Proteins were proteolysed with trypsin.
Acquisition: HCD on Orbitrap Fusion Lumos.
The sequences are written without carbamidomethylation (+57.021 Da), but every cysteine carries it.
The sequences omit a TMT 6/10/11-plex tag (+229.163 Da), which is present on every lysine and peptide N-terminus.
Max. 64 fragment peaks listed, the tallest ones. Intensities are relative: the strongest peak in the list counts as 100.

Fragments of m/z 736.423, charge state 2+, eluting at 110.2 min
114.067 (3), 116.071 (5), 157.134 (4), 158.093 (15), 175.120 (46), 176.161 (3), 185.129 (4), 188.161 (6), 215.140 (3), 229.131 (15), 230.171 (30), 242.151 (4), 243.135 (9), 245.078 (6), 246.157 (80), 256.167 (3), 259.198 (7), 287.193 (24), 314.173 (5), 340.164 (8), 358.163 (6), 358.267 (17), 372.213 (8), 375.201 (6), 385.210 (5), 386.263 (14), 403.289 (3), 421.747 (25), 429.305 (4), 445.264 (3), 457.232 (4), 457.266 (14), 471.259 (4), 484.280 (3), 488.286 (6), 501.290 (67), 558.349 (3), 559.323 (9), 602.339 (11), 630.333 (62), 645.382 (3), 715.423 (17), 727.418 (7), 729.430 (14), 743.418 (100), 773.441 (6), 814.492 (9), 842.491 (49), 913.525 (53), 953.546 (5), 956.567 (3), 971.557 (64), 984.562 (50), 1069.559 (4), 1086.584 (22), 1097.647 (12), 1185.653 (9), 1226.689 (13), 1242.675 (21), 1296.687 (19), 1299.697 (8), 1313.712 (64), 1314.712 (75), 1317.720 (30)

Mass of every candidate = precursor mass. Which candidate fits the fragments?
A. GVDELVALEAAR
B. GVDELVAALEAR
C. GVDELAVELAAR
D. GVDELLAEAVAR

Option: B; peptide: GVDELVAALEAR.

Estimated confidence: 99%
Fragment ions: 157.134 -> internal-AL-CO, 158.093 -> y1-NH3, 175.120 -> y1, 185.129 -> internal-AL, 215.140 -> internal-EL-CO, 229.131 -> y2-NH3, 230.171 -> tag ion, 242.151 -> internal-VAA, 243.135 -> internal-EL, 245.078 -> internal-DE, 246.157 -> y2, 256.167 -> internal-AAL, 259.198 -> a1, 287.193 -> b1, 314.173 -> internal-ALE, 358.163 -> internal-DEL, 358.267 -> a2, 375.201 -> y3, 385.210 -> internal-AALE, 386.263 -> b2, 457.232 -> internal-VDEL, 471.259 -> y4-NH3, 488.286 -> y4, 501.290 -> b3, 559.323 -> y5, 602.339 -> a4, 630.333 -> b4, 715.423 -> a5, 727.418 -> prec-H2O++, 729.430 -> y7, 743.418 -> b5, 814.492 -> a6, 842.491 -> b6, 913.525 -> b7, 953.546 -> y9-H2O, 956.567 -> a8, 971.557 -> y9, 984.562 -> b8, 1069.559 -> y10-NH3, 1086.584 -> y10, 1097.647 -> b9, 1185.653 -> y11, 1226.689 -> b10